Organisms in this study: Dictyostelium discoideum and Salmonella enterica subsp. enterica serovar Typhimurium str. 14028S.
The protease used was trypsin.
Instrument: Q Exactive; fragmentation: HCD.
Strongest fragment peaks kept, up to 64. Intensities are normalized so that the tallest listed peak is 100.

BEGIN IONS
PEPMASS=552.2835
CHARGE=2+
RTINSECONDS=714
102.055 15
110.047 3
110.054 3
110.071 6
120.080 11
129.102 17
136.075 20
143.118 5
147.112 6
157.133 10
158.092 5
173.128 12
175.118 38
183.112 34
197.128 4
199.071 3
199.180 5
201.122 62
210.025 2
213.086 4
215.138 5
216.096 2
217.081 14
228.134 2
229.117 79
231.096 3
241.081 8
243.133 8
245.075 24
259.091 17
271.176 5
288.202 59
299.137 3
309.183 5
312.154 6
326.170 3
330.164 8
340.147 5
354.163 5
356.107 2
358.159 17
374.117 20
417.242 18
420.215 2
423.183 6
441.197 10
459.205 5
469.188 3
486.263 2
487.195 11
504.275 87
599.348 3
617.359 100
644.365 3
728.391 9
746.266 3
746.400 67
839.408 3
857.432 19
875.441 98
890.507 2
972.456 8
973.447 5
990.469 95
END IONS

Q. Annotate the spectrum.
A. E immonium 102.055, y1-NH3 158.092, y1 175.118, internal-SE-H2O 199.071, a2 201.122, internal-EL-CO 215.138, internal-SE 217.081, b2 229.117, internal-EE-CO 231.096, internal-EE-H2O 241.081, internal-EL 243.133, internal-N(deam)E 245.075, internal-EE 259.091, y2-NH3 271.176, y2 288.202, y5++ 309.183, a3 330.164, b3-H2O 340.147, internal-N(deam)EE-H2O 356.107, b3 358.159, internal-N(deam)EE 374.117, y3 417.242, internal-EELS 459.205, b4-H2O 469.188, y4-H2O 486.263, y4 504.275, y5-H2O 599.348, y5 617.359, y6-H2O 728.391, y6 746.400, y7-H2O 857.432, y7 875.441, y8-H2O 972.456, y8-NH3 973.447, y8 990.469

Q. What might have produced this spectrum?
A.
1. LN(deam)EELSELR | 99%

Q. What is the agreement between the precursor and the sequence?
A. The theoretical m/z is 552.2826, which gives an error of +1.7 ppm.